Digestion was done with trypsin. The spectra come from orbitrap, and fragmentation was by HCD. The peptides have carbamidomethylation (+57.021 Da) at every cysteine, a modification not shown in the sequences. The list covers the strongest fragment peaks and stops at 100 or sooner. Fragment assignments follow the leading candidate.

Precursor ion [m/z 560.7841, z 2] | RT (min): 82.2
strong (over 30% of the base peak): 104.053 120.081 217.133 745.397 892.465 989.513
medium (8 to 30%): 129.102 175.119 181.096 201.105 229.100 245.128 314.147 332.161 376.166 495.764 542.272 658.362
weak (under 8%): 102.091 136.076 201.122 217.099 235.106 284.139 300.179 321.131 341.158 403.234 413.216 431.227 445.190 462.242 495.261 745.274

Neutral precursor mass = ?
The calculation (m/z − 1.00728) × 2 returns 1119.554 Da.

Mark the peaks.
  175.119 y1
  462.242 y3
  658.362 y5
  745.397 y6
  892.465 y7
  989.513 y8
  495.261 y8^2+
  229.100 b2
  376.166 b3
  542.272 y4-NH3
  445.190 b4-H2O
  201.105 a2
  217.133 int(PF-CO)
  235.106 int(FS)
  245.128 int(PF)
  284.139 int(PW)
  314.147 int(PFS-H2O)
  332.161 int(PFS)
  431.227 int(PFSV)
  104.053 imm(M)
  120.081 imm(F)

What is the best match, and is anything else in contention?
MPFSVPWTR (confident)

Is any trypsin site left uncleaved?
No, none.

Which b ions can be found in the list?
b2 and b3.